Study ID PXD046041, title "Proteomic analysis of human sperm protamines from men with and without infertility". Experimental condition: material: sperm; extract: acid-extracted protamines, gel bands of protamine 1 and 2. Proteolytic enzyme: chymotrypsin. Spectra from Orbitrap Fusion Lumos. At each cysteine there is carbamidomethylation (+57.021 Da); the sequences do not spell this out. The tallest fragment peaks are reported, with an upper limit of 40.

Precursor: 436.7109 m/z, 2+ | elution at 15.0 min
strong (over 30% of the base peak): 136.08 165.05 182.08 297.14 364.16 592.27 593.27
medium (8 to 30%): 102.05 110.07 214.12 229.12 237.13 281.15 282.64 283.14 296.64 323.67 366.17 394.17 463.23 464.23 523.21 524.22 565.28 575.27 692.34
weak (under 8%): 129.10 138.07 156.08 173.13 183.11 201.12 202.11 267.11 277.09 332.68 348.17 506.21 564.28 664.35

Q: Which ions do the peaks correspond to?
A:
- 182.08: y(1) +Y
- 281.15: y(2) +V
- 364.16: b(3) +PEH
- 463.23: b(4) +V
- 592.27: b(5) +E
- 296.64: b(5)++
- 564.28: a(5)
- 201.12: internal VE-CO
- 229.12: internal VE
- 237.13: internal HV
- 267.11: internal EH
- 348.17: internal EHV-H2O
- 366.17: internal EHV
- 102.05: imm E
- 110.07: imm H
- 136.08: imm Y

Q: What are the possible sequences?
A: PEHVEVY
Certainty: 98%
Competing matches: none